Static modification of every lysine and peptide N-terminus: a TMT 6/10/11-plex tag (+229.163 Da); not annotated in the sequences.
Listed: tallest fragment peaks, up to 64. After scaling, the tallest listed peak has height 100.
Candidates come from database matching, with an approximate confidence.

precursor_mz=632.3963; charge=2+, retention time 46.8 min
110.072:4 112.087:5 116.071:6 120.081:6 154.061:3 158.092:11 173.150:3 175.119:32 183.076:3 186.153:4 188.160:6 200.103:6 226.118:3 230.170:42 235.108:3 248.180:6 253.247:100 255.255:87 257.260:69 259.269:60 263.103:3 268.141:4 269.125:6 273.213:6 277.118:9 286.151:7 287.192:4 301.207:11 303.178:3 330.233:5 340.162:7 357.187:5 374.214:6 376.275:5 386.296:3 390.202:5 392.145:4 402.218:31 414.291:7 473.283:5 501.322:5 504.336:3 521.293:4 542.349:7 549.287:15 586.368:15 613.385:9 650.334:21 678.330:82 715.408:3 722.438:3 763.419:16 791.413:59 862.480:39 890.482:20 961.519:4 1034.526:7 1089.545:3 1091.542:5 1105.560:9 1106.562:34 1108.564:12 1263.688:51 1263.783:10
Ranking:
#1 ALQAFQK 0.90
Molecular formula: C53[13C]8H100N12[15N]2O14; Mass error: +2.2 ppm; Cleavages seen: 6 of 6; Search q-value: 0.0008; Precursor neutral mass: 1262.778 Da
Peak identities:
mz,ion
120.08,F immonium
230.17,tag ion
273.21,a1
301.21,b1
376.28,y1
386.30,a2
414.29,b2
504.34,y2
542.35,b3
613.39,b4
722.44,y4
1263.78,precursor
Probable second peptide in the scan: GDFELVAQR [z=2] - y1 175.12, y2 303.18, y3 374.21, b2 402.22, y4 473.28, b3 549.29, y5 586.37, b4 678.33, y6 715.41, b5 791.41, y7 862.48, b6 890.48, b7 961.52

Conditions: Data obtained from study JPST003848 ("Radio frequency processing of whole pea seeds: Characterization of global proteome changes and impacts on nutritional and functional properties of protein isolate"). The sample was prepared from Lathyrus oleraceus subsp. oleraceus. The sample: material: seed protein isolate. Digestion protease: trypsin. Measured on Q Exactive.